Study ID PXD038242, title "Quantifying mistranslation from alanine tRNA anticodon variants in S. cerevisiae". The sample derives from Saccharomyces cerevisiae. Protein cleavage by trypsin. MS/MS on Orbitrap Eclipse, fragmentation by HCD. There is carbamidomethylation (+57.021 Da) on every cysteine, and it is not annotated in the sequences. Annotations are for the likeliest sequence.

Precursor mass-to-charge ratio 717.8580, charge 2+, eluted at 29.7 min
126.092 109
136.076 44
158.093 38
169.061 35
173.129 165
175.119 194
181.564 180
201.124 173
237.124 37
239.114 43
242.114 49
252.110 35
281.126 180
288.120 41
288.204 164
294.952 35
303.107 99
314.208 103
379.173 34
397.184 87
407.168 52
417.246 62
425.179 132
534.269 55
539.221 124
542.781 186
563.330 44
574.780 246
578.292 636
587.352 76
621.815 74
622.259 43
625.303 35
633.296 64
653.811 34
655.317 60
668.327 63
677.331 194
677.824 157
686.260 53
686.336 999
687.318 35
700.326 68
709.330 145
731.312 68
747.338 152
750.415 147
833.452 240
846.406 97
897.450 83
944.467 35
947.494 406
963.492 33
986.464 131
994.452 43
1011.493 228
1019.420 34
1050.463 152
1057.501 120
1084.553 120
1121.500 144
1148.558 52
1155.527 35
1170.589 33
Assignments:
y(1) 175.119
y(5) 633.296
y(6) 747.338
y(7) 846.406
y(9) 1050.463
y(10) 1121.500
b(2) 201.124
b(3) 314.208
y(1)-NH3 158.093
y(9)-CH4SO 986.464
y(10)-CH4SO 1057.501
y(11)-CH4SO 1170.589
a(2) 173.129
Candidate peptides: {"SLLAGM[+15.9949]VNSQNER": 0.99}
Formula: C57H99N19O22S | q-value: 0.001 | From protein: Pentafunctional AROM polypeptide (ARO1, P08566) | Position in protein: 827-839 | Observed mass: 1433.701 Da | Termini: one end was not made by the enzyme | Residues the ladder does not order: S1-L2, G5-M6, S9-E12